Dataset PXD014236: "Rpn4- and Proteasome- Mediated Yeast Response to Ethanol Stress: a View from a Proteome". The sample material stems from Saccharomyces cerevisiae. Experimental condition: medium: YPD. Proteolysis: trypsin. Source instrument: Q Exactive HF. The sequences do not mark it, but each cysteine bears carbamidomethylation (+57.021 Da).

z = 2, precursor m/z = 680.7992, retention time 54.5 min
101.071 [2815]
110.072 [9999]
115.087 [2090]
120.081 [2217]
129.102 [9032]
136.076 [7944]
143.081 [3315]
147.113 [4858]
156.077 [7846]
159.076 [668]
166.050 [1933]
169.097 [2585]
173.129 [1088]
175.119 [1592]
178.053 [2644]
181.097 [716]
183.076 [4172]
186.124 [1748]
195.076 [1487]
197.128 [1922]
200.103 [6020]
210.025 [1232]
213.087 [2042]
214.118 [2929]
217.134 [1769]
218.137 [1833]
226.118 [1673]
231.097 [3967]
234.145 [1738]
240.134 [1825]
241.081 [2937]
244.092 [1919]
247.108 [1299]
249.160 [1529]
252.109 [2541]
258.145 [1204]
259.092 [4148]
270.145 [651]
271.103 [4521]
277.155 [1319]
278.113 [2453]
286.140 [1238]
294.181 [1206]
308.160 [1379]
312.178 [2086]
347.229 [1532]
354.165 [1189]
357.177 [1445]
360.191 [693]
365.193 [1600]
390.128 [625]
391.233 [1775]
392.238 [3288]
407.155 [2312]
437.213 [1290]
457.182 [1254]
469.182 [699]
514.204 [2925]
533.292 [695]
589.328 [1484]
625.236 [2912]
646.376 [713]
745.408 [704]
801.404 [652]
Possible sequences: {"AQYNEIQGWDH": "99%"}
PTMs: none; Theoretical neutral mass: 1359.5844 Da; Matched intensity: 35%; Backbone bonds with an ion: 5 of 10; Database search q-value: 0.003; Protein: Pyruvate decarboxylase isozyme 1 (PDC1, P06169); Residues: 485-495; Protein's organism: Saccharomyces cerevisiae; Precursor neutral mass: 1359.584 Da; Peptide ends: one end was not made by the enzyme; Order not shown by the fragments: A1-Q2, Y3-Q7
Peaks accounted for: 156.077 is y1, 271.103 is y2, 457.182 is y3, 514.204 is y4, 200.103 is b2, 625.236 is y5-NH3, 183.076 is b2-NH3, 357.177 is NEI internal, 407.155 is YNE internal, 101.071 is Q immonium, 110.072 is H immonium, 136.076 is Y immonium